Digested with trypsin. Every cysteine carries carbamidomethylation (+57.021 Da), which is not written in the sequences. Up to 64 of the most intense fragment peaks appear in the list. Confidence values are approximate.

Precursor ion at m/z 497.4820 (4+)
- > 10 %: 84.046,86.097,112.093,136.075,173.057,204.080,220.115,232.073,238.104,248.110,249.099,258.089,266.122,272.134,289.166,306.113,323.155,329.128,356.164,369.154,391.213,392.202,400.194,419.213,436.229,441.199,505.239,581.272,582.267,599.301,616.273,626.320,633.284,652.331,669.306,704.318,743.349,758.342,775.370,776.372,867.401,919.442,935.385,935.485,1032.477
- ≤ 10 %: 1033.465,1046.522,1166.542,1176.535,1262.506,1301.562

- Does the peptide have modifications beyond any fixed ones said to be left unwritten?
  None.

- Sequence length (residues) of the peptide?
  It has 18 residues.

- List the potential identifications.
  QHGLYIDGAPCAAQSENR
How sure: 0.99

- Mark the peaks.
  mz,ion
289.166,y2+
505.239,y4+
633.284,y5+
704.318,y6+
775.370,y7+
935.385,y8+
1032.477,y9+
776.372,y14++
266.122,b2+
323.155,b3+
436.229,b4+
599.301,b5+
272.134,y2-NH3+
400.194,y3-H2O+
616.273,y5-NH3+
758.342,y7-NH3+
248.110,b2-H2O+
249.099,b2-NH3+
306.113,b3-NH3+
419.213,b4-NH3+
581.272,b5-H2O+
582.267,b5-NH3+
867.401,b8-NH3+
669.306,b13-NH3++
173.057,internal DG
204.080,internal CA-CO
232.073,internal CA
258.089,internal PC
329.128,internal APC
84.046,E-H2O immonium
86.097,L/I immonium
136.075,Y immonium
1033.465,y9+ isotope